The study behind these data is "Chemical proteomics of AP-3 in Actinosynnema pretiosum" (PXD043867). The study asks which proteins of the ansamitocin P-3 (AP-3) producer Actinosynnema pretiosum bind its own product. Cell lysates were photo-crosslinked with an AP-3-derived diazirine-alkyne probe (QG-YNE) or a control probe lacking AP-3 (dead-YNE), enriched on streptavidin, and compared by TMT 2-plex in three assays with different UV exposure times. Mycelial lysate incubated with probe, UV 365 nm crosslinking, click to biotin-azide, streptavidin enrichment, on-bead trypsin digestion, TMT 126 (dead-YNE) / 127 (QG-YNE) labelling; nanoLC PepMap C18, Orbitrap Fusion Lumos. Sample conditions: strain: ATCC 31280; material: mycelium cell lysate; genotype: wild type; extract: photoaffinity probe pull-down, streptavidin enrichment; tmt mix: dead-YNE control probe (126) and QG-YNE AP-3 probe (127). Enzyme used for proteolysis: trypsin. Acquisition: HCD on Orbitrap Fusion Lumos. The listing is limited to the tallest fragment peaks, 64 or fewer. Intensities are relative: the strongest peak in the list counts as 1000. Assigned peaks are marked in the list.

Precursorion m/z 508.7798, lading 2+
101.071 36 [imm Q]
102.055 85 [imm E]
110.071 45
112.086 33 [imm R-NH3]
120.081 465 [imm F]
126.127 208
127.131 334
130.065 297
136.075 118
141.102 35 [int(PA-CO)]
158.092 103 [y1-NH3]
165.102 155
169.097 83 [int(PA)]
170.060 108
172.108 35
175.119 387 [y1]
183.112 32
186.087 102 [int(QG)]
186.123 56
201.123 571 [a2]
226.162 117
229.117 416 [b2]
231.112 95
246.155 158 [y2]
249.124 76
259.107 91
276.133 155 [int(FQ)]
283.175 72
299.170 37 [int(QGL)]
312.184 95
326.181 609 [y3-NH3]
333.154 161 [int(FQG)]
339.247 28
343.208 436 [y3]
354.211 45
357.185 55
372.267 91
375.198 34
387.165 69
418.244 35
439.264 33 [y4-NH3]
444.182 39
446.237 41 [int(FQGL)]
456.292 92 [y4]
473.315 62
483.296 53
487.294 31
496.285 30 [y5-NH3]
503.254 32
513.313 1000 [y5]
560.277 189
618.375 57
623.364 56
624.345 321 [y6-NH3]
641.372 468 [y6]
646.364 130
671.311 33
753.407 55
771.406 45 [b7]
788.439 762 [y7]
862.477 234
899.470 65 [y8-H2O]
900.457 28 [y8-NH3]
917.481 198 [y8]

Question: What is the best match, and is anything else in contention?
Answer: VEFQGLPAR, high, 99%

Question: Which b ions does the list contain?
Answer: b2 and b7.

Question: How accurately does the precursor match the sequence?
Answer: m/z (calc) = 508.7798; error = 0.0 ppm.